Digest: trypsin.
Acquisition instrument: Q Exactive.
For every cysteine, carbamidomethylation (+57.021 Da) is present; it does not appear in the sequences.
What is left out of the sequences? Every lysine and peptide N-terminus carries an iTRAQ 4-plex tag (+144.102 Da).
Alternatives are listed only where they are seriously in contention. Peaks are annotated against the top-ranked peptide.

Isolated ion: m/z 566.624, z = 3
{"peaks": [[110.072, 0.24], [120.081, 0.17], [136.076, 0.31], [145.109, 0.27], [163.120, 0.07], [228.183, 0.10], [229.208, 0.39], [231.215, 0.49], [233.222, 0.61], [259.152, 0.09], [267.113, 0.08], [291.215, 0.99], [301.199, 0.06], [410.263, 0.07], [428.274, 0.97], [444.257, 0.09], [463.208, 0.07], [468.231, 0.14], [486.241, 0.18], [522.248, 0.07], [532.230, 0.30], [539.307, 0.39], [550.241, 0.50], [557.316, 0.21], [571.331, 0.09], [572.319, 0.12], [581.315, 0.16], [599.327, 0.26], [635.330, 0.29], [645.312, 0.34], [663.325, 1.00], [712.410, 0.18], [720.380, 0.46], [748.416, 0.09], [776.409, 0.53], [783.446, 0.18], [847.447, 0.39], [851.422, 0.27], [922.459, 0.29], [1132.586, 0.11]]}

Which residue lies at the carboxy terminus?
Lysine (K)

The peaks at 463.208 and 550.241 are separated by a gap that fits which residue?
A residue mass of 87.032, that of serine (S), matches the observed gap of 87.033.

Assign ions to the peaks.
291.215,y1
428.274,y2
557.316,y3
720.380,y4
851.422,y5
922.459,y6
259.152,b1
463.208,b3
550.241,b4
663.325,b5
776.409,b6
847.447,b7
410.263,y2-H2O
539.307,y3-H2O
486.241,b4-CH4SO
532.230,b4-H2O
599.327,b5-CH4SO
645.312,b5-H2O
712.410,b6-CH4SO
783.446,b7-CH4SO
522.248,a4
635.330,a5
748.416,a6
110.072,imm. H
136.076,imm. Y
145.109,tag ion

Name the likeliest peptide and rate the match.
  NM[+15.9949]GSLIAMYEHK, 99%

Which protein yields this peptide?
Glucose-6-phosphate isomerase 1 (pgi1, Q5F8P8), residues 479 to 490.